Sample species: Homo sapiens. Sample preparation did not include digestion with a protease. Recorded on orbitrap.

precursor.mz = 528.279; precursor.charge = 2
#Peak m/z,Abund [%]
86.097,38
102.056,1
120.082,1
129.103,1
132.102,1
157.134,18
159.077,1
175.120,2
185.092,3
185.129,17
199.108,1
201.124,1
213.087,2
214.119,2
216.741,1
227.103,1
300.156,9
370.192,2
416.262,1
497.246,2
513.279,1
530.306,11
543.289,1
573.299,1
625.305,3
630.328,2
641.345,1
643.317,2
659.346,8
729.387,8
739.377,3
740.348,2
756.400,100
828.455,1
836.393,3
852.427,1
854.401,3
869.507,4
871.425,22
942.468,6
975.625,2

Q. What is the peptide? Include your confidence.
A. LADPENRQL [0.99]

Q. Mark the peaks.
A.
- y6, 756.400
- Imm-L/I, 86.097
- y7, 871.425
- a2, 157.134
- b2, 185.129
- y4, 530.306
- b3, 300.156
- y5, 659.346
- y8, 942.468
- PENRQ internal, 625.305
- DP-CO internal, 185.092
- y7-NH3, 854.401
- y6-NH3, 739.377
- PENR internal, 497.246
- DP internal, 213.087
- y6-NH3(2+), 370.192
- PE internal, 227.103
- y4-NH3, 513.279
- Imm-E, 102.056
- PE-CO internal, 199.108
- y3, 416.262
- y1, 132.102